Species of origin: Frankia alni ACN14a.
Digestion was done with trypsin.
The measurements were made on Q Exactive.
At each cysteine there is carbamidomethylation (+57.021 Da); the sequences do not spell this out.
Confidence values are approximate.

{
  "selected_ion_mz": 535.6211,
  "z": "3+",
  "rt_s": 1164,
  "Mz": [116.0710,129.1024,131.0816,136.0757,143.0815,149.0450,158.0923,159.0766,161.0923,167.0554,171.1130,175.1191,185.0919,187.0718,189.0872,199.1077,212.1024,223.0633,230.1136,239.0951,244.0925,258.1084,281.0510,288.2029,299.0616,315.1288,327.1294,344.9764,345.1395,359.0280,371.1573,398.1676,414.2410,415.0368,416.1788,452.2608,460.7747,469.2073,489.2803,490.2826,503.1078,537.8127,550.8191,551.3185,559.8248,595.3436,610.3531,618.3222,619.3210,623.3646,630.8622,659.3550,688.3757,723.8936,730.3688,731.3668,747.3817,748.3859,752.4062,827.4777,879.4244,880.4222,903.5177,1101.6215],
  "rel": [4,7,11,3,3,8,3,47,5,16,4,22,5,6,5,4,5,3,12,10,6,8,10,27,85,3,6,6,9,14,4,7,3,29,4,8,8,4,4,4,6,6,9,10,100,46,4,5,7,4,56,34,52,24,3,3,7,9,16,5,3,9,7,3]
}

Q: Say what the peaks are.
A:
| m/z | ion |
|---|---|
| 131.08 | a(2) |
| 143.08 | internal-AA |
| 158.09 | y(1)-17 |
| 159.08 | b(2) |
| 171.11 | internal-PT-28 |
| 175.12 | y(1) |
| 187.07 | internal-AD |
| 199.11 | internal-PT |
| 212.10 | b(3)-18 |
| 230.11 | b(3) |
| 244.09 | internal-GAD |
| 258.11 | internal-ADA |
| 315.13 | internal-GADA |
| 327.13 | b(4)-18 |
| 345.14 | b(4) |
| 398.17 | b(5)-18 |
| 416.18 | b(5) |
| 452.26 | y(9)-17^2 |
| 460.77 | y(9)^2 |
| 469.21 | b(6)-18 |
| 550.82 | y(11)-18^2 |
| 551.32 | y(11)-18^2 isotope |
| 559.82 | y(11)^2 |
| 595.34 | y(12)^2 |
| 630.86 | y(13)^2 |
| 688.38 | y(14)^2 |
| 723.89 | y(15)^2 |
| 752.41 | y(16)^2 |
| 903.52 | y(9)-17 |
| 1101.62 | y(11)-17 |

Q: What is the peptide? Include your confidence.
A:
1. TGADAAPTPARPAPGVR (prob. 0.99)

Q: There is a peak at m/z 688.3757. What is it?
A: m/z 688.3757 corresponds to y(14)^2, i.e. the last 14 residues (DAAPTPARPAPGVR), charge 2+.

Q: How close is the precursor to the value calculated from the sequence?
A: The computed m/z is 535.6216; the error is therefore -1.0 ppm.

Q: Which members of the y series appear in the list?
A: y1, y9, y11, y12, y13, y14, y15 and y16.

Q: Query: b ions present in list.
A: b2, b3, b4 and b5.